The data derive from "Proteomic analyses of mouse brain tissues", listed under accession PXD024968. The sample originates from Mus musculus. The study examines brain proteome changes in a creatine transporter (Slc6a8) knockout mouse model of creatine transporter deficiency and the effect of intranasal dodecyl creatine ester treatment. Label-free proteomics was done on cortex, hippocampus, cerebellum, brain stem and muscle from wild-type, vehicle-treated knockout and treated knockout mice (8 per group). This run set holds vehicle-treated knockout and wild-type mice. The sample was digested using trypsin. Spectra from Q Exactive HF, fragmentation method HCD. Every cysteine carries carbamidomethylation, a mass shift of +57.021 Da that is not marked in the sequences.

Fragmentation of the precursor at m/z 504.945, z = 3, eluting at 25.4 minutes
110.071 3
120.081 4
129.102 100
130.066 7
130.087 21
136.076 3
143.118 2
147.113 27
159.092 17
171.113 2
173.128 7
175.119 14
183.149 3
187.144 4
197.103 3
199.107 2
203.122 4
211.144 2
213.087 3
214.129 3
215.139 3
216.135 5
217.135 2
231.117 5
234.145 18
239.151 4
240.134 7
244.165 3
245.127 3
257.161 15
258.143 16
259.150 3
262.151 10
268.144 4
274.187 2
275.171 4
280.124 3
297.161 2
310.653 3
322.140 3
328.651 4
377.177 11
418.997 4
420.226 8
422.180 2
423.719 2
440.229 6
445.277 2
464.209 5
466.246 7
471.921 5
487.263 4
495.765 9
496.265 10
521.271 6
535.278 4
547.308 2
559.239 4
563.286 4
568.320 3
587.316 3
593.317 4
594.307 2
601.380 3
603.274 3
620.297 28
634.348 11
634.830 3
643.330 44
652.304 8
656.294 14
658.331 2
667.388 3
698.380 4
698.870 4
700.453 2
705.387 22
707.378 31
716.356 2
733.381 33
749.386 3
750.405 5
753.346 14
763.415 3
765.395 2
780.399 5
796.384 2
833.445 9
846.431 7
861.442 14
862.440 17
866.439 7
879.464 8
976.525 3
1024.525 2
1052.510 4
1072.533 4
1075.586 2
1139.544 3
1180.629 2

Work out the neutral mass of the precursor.
Applying (m/z − 1.00728) × 3 yields 1511.813 Da.

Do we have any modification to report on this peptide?
No, none.

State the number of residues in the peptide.
13 residues.

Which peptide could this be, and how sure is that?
{"VKGRPEPDITWSK": "99%"}

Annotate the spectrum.
y1 at 147.113, y2 at 234.145, y3 at 420.226, y4 at 521.271, y5 at 634.348, y6 at 749.386, y7 at 846.431, y7(2+) at 423.719, y9 at 1072.533, y11(2+) at 643.330, y12(2+) at 707.378, y12(3+) at 471.921, b6 at 667.388, b8 at 879.464, b10(2+) at 547.308, y1-18 at 129.102, y1-17 at 130.087, y2-18 at 216.135, y12-18(2+) at 698.380, y12-17(2+) at 698.870, b2-17 at 211.144, b8-18 at 861.442, b8-17 at 862.440, b10-18 at 1075.586, int(GRPE) at 440.229, W immonium at 159.092
Probably mixed in: SIKGYTLPPHCSR (3+), giving y1 at 175.119, y2 at 262.151, y3 at 422.180, y4 at 559.239, y5 at 656.294, y6 at 753.346